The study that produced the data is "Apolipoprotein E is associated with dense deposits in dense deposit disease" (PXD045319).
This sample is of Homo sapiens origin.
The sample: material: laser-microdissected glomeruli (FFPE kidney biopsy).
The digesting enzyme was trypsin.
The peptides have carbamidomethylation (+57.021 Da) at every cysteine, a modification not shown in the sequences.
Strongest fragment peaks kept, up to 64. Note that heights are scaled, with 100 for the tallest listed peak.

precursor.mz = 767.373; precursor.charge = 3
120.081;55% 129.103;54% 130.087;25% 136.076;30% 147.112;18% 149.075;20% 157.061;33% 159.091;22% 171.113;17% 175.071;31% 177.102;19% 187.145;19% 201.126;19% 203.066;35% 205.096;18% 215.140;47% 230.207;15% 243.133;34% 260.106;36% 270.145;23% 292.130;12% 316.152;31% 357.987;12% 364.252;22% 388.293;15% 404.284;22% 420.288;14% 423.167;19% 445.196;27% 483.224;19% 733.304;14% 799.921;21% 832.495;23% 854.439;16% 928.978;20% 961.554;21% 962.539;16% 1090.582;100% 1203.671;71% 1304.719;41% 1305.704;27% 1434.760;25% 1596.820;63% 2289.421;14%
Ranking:
1) SDLEMQYETLQ[Deamidated]EELMALKK [98%]
Mods: deamidation on Q11
Formula: C99H162N22O36S2
Intensity explained: 61%
Bonds covered: 11 of 18
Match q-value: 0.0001
Protein: Keratin, type I cytoskeletal 9 (KRT9, P35527)
Species: Homo sapiens
Precursor neutral mass: 2299.097 Da
Peak labels: y1-H2O at 129.10; y1-NH3 at 130.09; Imm-Y at 136.08; y1 at 147.11; a2 at 175.07; TL-CO internal at 187.15; b2 at 203.07; TL internal at 215.14; LE internal at 243.13; MQ internal at 260.11; QY internal at 292.13; b3 at 316.15; y3 at 388.29; b4 at 445.20; y7 at 832.50; y14-NH3²⁺ at 854.44; y8 at 961.55; y9 at 1090.58; y10 at 1203.67; y11 at 1304.72; y13 at 1596.82